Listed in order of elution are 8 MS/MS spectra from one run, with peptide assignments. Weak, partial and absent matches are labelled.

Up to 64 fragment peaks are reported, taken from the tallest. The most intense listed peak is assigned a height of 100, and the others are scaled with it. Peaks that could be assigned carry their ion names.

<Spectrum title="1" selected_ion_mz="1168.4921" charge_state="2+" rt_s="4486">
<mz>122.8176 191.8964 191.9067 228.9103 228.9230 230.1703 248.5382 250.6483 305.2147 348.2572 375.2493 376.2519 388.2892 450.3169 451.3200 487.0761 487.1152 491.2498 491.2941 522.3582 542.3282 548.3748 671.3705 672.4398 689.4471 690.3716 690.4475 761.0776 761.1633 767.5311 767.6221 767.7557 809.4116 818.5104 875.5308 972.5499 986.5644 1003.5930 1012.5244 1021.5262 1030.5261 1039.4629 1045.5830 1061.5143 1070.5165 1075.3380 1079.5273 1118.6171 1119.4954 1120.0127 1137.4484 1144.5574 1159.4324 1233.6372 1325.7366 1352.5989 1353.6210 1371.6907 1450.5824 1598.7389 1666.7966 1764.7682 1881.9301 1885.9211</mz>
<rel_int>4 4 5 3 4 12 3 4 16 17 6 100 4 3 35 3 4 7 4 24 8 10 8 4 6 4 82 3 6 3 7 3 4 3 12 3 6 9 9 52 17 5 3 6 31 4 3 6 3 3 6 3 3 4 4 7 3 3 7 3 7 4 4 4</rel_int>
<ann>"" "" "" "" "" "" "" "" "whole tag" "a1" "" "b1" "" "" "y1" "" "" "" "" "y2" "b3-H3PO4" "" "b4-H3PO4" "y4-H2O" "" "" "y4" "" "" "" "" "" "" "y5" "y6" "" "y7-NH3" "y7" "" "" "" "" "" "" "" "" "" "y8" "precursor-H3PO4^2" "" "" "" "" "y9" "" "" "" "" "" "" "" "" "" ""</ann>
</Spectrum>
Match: (+304.21)-APS(+79.97)ES(+79.97)S(+79.97)DDQGQPAAK(+304.21) (firm, 98%)
Error: +1.2 ppm
Matched intensity: 52%
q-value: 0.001
From protein: Protein turtle homolog B (Igsf9b, E9PZ19)
Order not shown by the fragments: P2-S6, P12-A13

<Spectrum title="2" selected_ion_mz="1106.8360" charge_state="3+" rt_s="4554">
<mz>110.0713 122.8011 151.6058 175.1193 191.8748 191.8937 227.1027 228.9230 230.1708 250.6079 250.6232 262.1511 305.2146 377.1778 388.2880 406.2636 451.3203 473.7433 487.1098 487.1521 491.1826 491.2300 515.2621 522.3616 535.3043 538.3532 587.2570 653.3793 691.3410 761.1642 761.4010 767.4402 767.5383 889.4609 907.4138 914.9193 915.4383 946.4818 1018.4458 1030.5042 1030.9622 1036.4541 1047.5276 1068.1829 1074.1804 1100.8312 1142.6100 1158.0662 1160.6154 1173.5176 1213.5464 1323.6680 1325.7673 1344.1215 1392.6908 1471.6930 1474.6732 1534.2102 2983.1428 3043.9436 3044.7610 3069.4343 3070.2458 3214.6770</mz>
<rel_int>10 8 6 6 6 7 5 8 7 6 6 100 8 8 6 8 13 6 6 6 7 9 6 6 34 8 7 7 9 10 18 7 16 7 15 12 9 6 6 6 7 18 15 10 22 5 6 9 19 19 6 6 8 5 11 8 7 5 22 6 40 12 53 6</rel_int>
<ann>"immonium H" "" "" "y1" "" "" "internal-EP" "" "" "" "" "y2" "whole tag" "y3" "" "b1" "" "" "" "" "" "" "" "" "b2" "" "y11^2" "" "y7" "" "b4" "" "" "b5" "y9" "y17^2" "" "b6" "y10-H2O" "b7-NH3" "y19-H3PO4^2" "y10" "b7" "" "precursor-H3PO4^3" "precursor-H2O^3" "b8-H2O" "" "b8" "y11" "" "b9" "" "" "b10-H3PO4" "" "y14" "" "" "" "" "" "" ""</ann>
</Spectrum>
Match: (+304.21)-TEPEQGTLYS(+79.97)PEQTSLHESEGSLGN(+0.98)SR (good, 90%)
Error: -1.1 ppm
Matched intensity: 53%
From protein: Plakophilin-4 (Pkp4, Q68FH0)
Order not shown by the fragments: P3-E4, P11-Q13, T14-L16, S19-E20, G21-G24

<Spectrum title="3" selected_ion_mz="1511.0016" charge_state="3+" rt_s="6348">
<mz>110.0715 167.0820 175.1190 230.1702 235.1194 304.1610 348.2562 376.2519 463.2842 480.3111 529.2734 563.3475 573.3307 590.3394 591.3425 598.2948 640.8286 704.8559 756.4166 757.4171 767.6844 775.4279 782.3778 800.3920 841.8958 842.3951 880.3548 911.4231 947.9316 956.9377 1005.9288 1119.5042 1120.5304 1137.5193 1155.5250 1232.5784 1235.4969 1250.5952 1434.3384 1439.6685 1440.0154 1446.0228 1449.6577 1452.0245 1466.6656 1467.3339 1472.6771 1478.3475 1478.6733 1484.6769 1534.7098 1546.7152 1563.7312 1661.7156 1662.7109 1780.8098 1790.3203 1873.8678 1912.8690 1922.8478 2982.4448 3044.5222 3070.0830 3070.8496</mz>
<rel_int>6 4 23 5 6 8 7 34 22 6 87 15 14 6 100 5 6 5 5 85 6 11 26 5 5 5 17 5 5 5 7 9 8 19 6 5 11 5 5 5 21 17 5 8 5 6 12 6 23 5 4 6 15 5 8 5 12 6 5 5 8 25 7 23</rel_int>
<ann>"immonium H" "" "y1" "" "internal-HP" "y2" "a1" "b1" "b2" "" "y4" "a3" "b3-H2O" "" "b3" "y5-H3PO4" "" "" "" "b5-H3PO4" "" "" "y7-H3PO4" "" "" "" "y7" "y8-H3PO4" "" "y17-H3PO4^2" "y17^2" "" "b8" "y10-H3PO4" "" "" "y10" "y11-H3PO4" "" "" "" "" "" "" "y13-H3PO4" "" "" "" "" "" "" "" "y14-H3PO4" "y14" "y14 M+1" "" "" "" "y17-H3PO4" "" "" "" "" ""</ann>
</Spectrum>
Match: (+304.21)-ASQPS(+79.97)PPAQEAGYSTLAQSYTPDHPSELPEEPSS(+79.97)PQER with an M+1 precursor (fair, 75%); else (+304.21)-ASQPSPPAQEAGYSTLAQSYT(+79.97)PDHPSELPEEPSS(+79.97)PQER with an M+1 precursor (speculative, 10%); else other (speculative, 15%)
The peaks do not settle the modification site.
From protein: Microtubule-associated protein 2 (Map2, P20357)

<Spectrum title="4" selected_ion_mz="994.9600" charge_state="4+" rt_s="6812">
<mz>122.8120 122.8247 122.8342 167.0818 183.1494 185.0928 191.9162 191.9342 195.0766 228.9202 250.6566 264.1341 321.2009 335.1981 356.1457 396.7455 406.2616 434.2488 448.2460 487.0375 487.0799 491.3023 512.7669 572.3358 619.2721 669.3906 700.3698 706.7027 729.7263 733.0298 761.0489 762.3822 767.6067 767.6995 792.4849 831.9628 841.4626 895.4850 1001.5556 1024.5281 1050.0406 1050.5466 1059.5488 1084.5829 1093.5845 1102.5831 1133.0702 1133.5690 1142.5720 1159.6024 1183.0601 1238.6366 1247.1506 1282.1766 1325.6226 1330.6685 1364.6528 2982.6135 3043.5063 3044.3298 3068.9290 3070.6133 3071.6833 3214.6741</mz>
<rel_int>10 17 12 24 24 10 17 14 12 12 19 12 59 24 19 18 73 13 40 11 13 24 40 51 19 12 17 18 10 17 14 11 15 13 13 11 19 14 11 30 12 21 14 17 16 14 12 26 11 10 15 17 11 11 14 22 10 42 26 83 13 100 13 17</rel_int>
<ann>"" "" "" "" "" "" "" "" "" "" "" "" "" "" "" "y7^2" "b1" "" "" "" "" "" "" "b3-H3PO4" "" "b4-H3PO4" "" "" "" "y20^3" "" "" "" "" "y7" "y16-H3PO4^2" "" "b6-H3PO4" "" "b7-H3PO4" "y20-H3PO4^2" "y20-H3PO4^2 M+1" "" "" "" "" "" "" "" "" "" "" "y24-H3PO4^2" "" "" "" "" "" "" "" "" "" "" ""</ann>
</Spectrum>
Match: (+304.21)-TPS(+79.97)PPEEPS(+79.97)PLPSPTAS(+79.97)PNHTLAPAS(+79.97)PAPVRPR (tentative, 45%); else (+304.21)-TPS(+79.97)PPEEPSPLPS(+79.97)PTAS(+79.97)PNHTLAPAS(+79.97)PAPVRPR (speculative, 15%); else (+304.21)-TPS(+79.97)PPEEPS(+79.97)PLPS(+79.97)PTASPNHTLAPAS(+79.97)PAPVRPR (speculative, 10%); else (+304.21)-TPS(+79.97)PPEEPS(+79.97)PLPSPT(+79.97)ASPNHTLAPAS(+79.97)PAPVRPR (speculative, 5%); else other (speculative, 25%)
The peaks do not settle the modification site.

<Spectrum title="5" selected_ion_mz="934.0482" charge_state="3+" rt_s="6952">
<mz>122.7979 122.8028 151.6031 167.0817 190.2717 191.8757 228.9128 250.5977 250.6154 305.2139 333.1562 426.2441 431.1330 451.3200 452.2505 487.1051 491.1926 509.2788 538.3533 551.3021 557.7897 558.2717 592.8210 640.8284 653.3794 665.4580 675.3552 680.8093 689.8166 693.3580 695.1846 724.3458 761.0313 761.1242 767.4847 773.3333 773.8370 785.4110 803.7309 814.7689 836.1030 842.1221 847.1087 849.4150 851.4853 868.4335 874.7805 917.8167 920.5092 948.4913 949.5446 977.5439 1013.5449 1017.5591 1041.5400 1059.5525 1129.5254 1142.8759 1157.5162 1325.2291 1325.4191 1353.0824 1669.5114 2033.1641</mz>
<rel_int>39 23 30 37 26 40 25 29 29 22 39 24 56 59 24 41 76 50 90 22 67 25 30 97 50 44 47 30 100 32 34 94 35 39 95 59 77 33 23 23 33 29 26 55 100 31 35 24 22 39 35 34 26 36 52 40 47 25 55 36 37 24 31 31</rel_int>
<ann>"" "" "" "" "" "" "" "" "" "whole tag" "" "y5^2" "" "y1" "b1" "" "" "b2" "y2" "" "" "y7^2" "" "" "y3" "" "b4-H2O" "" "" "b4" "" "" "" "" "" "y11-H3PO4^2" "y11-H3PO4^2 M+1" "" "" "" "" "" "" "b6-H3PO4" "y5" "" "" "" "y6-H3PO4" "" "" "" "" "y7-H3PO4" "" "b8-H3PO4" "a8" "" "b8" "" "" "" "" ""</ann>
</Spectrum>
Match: (+304.21)-M(+15.99)GPSSS(+79.97)PIPS(+79.97)PS(+79.97)PS(+79.97)PTDSK(+304.21) (fair, 80%); else (+304.21)-M(+15.99)GPSS(+79.97)SPIPS(+79.97)PS(+79.97)PS(+79.97)PTDSK(+304.21) (speculative, 15%)
The peaks do not settle the modification site.
From protein: Protein kinase C gamma type (Prkcg, P63318)

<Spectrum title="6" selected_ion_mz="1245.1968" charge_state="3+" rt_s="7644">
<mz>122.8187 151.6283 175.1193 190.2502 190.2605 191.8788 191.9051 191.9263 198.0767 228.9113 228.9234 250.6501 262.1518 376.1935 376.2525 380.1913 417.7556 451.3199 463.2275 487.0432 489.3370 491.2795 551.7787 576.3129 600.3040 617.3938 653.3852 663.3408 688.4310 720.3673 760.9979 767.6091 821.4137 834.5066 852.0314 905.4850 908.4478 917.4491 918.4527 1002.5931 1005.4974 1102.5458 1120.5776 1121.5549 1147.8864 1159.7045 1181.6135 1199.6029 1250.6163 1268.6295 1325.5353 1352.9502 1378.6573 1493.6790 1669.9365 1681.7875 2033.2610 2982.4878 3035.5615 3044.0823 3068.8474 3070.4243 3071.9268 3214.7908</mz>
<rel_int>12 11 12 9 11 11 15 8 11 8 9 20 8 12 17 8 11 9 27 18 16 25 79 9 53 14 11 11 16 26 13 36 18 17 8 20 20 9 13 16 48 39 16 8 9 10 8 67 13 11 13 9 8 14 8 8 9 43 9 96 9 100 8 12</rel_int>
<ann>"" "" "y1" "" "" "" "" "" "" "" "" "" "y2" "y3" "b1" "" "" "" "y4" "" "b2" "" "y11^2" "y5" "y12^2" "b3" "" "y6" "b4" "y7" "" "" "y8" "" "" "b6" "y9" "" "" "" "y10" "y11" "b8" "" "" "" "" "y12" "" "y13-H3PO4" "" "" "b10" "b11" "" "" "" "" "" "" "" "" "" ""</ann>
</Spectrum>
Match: (+304.21)-AIQAGC(+57.02)SQEEDS(+79.97)VSLQS(+79.97)LS(+79.97)PPPSTGSLSNSR (speculative, 35%); else (+304.21)-AIQAGC(+57.02)SQEEDSVS(+79.97)LQS(+79.97)LS(+79.97)PPPSTGSLSNSR (speculative, 35%); else (+304.21)-AIQAGC(+57.02)SQEEDS(+79.97)VS(+79.97)LQSLS(+79.97)PPPSTGSLSNSR (speculative, 25%)
The peaks do not settle the modification site.
From protein: Disks large-associated protein 4 (Dlgap4, B1AZP2)

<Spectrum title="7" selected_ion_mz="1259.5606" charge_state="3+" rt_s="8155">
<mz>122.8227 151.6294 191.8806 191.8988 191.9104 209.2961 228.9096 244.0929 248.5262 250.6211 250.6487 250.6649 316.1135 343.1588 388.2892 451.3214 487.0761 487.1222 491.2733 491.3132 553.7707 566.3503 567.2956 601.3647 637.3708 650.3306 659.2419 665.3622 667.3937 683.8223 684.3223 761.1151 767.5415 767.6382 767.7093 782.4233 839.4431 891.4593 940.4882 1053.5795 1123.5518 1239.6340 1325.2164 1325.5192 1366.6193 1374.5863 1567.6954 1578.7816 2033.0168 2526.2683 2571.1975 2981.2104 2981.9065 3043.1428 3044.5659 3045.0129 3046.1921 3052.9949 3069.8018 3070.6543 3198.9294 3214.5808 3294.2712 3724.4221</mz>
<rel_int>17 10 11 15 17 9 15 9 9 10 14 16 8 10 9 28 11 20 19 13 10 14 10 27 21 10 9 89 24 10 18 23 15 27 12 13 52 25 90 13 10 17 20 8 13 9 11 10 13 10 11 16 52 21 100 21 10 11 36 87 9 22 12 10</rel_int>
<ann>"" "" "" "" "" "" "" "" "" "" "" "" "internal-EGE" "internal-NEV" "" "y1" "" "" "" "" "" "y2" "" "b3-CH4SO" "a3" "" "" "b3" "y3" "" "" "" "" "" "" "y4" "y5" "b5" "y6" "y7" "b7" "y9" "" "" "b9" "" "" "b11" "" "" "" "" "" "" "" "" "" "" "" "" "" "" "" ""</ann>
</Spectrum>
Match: (+304.21)-M(+15.99)NVPETMNEVLDMS(+79.97)DDEGEDAITGDTDK(+304.21) with an M+1 precursor (good, 90%)
Matched intensity: 35%
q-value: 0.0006
Order not shown by the fragments: M1-V3, P4-E5, T6-M7, N8-E9, V10-L11, D12-E19, D20-A21

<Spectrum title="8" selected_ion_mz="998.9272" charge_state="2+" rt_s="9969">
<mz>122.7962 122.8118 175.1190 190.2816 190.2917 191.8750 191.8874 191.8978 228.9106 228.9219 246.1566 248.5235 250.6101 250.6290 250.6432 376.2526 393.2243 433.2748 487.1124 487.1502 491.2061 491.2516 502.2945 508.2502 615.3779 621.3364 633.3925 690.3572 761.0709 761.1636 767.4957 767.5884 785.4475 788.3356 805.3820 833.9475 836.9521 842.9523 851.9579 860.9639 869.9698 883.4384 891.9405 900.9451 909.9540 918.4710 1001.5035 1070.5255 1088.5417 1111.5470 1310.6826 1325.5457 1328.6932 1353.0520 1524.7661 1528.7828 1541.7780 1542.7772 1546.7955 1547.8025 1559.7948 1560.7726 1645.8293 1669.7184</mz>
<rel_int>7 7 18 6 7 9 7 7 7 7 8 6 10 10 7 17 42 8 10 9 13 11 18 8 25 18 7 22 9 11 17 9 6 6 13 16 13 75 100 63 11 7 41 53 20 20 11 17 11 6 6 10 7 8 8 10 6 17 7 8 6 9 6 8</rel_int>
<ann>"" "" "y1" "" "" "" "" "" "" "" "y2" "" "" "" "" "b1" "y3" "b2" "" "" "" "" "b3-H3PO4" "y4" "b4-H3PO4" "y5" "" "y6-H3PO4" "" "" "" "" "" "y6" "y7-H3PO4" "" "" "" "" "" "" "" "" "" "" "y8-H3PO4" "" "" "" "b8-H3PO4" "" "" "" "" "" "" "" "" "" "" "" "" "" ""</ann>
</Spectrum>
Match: (+304.21)-AGS(+79.97)IST(+79.97)LDS(+79.97)LDFAR (tentative, 40%); else (+304.21)-AGS(+79.97)IS(+79.97)TLDS(+79.97)LDFAR (tentative, 40%); else (+304.21)-AGSIS(+79.97)T(+79.97)LDS(+79.97)LDFAR (speculative, 20%)
The peaks do not settle the modification site.
From protein: RAB11-binding protein RELCH (Relch, Q148V7)

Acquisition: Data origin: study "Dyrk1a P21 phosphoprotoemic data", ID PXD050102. The material is from Mus musculus. Whole brains snap-frozen, trypsin-digested, fractionated by solid-phase extraction; phosphopeptides enriched by site-specific antibody immunoaffinity (protein A beads); LC-MS/MS on Orbitrap Fusion. Sample details: material: whole brain; time: postnatal day 21; extract: phosphopeptide immunoaffinity enrichment. The protease here was trypsin. Fragmentation was carried out by HCD, with Orbitrap Fusion as the instrument.